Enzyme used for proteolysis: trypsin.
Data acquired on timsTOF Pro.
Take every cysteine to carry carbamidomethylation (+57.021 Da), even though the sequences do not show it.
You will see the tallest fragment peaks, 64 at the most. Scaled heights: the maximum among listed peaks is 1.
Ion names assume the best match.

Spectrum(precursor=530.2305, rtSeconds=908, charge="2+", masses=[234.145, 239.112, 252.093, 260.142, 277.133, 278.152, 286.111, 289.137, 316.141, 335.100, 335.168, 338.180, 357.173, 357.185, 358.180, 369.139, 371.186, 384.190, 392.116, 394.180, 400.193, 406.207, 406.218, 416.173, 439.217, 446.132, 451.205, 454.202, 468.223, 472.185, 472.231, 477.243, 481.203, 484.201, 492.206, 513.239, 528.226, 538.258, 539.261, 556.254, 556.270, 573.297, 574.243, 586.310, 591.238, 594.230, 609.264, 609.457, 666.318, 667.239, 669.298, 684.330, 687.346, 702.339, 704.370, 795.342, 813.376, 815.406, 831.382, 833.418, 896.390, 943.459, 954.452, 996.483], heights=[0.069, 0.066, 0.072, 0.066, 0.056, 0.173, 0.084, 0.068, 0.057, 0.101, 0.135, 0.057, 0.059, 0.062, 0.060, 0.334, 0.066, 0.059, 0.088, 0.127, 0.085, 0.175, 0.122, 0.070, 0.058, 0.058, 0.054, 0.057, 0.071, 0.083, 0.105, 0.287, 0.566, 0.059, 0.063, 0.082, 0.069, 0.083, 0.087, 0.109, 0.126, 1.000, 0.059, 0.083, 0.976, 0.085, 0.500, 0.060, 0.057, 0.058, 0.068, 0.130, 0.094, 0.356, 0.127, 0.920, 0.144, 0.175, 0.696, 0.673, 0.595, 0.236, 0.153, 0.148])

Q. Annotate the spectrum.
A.
- y(2) +SK, 234.145
- y(3) +C, 394.180
- y(4) +S, 481.203
- y(5) +Q, 609.264
- y(6) +W, 795.342
- y(7) +T, 896.390
- b(3) +YTW, 451.205
- int(SCS), 335.100

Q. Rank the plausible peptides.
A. YTWQSCSK, 99%
Further peaks fit a co-eluting peptide: NIEEPTAER, 2+, precursor 529.76. Ions: b(3) 357.173, y(5) 573.297, y(6) 702.339, y(7) 831.382